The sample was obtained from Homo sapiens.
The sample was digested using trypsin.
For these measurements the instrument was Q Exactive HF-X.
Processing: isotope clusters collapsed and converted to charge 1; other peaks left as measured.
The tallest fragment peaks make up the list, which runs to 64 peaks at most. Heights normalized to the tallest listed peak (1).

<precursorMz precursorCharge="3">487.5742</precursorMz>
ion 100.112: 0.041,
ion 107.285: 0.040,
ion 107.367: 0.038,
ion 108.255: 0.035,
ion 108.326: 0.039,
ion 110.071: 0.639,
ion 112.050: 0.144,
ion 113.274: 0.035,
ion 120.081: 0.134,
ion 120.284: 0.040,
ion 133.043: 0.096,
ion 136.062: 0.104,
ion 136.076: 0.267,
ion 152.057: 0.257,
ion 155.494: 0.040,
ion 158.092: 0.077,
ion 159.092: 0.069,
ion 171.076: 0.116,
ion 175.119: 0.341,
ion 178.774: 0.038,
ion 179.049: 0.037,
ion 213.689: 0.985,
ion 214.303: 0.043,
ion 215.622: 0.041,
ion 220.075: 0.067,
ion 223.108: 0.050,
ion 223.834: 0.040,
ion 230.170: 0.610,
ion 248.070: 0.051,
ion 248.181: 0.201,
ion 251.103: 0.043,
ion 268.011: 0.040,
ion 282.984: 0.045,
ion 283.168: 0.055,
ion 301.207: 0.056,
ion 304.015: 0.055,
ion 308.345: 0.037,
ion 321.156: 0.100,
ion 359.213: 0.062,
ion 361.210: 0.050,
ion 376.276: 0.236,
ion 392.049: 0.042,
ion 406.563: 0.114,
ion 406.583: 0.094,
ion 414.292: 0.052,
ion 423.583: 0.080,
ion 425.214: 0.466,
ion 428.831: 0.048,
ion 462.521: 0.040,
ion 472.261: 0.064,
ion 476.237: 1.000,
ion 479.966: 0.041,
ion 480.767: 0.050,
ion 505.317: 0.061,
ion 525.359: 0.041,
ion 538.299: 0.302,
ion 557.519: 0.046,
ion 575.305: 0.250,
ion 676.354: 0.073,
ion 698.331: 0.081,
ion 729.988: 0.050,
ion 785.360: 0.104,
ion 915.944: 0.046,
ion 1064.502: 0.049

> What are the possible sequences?
(tmt)-MDVTSC(cam)ISYR (very strong)

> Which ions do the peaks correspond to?
175.12 → y1+
425.21 → y3+
538.30 → y4+
698.33 → y5+
785.36 → y6+
361.21 → b1+
476.24 → b2+
575.31 → b3+
676.35 → b4+
158.09 → y1-NH3+
321.16 → y2-NH3+
133.04 → immonium C(cam)
136.08 → immonium Y
230.17 → cleaved tag